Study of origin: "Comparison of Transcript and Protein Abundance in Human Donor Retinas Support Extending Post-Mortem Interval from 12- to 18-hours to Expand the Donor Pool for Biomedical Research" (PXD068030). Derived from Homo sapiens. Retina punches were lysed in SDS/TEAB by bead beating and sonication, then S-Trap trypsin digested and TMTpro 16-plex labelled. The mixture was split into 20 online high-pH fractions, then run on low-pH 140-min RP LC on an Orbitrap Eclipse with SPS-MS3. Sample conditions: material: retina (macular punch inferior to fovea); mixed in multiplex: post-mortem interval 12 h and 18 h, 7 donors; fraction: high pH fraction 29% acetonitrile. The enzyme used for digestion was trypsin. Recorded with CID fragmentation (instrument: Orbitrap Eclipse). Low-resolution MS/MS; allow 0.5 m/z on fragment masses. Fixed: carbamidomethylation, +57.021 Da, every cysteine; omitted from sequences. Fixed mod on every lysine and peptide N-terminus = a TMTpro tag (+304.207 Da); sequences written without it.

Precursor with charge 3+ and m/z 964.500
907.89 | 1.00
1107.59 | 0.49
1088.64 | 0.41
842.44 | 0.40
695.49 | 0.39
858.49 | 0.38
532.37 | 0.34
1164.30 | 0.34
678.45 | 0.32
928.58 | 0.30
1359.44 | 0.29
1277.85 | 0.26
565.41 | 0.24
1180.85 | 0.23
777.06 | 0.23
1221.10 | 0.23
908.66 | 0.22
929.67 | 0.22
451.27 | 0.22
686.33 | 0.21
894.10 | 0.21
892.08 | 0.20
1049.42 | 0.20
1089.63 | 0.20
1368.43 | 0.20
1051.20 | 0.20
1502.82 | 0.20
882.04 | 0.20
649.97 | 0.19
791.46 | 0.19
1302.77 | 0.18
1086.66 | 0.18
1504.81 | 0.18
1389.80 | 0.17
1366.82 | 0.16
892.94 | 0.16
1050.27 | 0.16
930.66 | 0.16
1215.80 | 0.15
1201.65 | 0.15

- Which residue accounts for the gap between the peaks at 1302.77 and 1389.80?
  Observed 87.03, residue mass 87.03, matched to serine (S).

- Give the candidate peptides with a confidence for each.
  * NIPSAAVEETADSTICHILNLYR - 0.99

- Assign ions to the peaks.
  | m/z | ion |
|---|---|
| 451.27 | y3 |
| 532.37 | b2 |
| 565.41 | y4 |
| 678.45 | y5 |
| 695.49 | y11++ |
| 791.46 | y6 |
| 858.49 | b6 |
| 928.58 | y7 |
| 929.67 | y7 isotope |
| 1051.20 | b17++ |
| 1086.66 | b8 |
| 1088.64 | y8 |
| 1089.63 | y8 isotope |
| 1107.59 | b18++ |
| 1164.30 | b19++ |
| 1180.85 | y21++ |
| 1201.65 | y9 |
| 1215.80 | b9 |
| 1221.10 | b20++ |
| 1277.85 | b21++ |
| 1302.77 | y10 |
| 1359.44 | b22++ |
| 1389.80 | y11 |
| 1502.82 | b12 |
| 1504.81 | y12 |

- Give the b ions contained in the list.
  b2, b6, b8, b9, b12, b17, b18, b19, b20, b21 and b22.

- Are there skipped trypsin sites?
  No.